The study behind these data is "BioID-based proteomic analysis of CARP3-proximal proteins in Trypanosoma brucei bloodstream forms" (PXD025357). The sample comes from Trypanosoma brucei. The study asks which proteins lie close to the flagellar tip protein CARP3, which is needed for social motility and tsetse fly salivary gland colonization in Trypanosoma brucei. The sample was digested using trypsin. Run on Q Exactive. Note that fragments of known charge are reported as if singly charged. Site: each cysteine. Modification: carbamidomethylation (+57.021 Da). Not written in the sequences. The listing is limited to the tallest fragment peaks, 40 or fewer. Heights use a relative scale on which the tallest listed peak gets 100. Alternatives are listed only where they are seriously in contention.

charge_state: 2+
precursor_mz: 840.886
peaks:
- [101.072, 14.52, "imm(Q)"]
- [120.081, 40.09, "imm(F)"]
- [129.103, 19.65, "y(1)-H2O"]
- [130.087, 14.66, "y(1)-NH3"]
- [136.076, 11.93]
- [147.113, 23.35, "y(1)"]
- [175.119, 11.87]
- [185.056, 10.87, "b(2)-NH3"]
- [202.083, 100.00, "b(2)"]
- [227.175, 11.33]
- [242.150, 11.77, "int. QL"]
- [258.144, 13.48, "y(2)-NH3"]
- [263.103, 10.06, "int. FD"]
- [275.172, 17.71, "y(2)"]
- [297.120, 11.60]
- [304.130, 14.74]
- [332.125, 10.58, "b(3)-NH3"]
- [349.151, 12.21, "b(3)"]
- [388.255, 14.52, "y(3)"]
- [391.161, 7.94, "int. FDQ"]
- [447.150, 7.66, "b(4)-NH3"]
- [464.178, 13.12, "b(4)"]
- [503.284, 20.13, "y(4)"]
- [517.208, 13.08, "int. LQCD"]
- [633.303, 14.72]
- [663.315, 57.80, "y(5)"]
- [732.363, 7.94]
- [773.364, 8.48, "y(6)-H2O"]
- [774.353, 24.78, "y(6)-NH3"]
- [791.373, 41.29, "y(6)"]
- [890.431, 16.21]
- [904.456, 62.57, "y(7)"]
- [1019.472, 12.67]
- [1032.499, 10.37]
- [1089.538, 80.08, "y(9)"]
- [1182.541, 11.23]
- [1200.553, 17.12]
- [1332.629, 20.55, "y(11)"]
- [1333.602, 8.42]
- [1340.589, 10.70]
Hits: {"SNFDQGQLQCDLQK": "99%"}
Chemical formula: C69H109N21O26S; Theoretical neutral mass: 1679.7573 Da; Share of listed intensity explained: 80%; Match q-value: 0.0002; From protein: Uncharacterized protein (Tb11.02.0350, Q386N5); Location: 78-91; Residues whose order the peaks leave open: S1-N2, G6-Q7